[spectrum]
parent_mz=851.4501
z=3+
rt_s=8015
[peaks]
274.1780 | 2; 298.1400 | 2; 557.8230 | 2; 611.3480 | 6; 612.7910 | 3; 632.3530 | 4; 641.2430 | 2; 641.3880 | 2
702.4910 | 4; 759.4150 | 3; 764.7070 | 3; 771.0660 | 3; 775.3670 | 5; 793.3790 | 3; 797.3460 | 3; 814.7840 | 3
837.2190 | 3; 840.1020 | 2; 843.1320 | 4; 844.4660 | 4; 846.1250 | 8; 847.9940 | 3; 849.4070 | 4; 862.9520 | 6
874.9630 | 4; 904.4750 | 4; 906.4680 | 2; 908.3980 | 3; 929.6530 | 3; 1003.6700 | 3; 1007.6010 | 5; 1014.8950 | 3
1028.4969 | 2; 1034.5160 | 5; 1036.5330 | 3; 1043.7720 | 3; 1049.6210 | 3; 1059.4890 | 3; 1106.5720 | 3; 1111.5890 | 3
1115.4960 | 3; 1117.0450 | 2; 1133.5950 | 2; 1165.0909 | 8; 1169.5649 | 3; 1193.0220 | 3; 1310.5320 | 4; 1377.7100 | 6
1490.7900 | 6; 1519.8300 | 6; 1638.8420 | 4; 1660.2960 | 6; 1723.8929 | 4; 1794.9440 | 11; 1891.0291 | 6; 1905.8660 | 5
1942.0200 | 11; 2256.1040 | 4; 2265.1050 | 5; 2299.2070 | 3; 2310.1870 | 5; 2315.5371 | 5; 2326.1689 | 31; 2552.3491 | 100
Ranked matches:
1. LLNNK[+27.9949]FASFIDKVQFLEQQNK	tentative
Observed mass: 2551.328 Da
Fragment annotation:
m/z 611.3480: b5
m/z 906.4680: y7
m/z 1034.5160: y8
m/z 1106.5720: y18++
m/z 1133.5950: y9
m/z 1723.8929: y14
m/z 1794.9440: y15
m/z 1942.0200: y16
m/z 2326.1689: y19
m/z 2552.3491: prec

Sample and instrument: organism=Homo sapiens. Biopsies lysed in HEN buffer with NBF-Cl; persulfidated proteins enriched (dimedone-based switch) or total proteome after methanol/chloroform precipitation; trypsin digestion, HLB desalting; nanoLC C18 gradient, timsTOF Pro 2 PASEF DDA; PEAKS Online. Conditions of this sample: material: esophageal biopsy. Protein digestion was performed with trypsin. Note that the instrument was timsTOF Pro 2.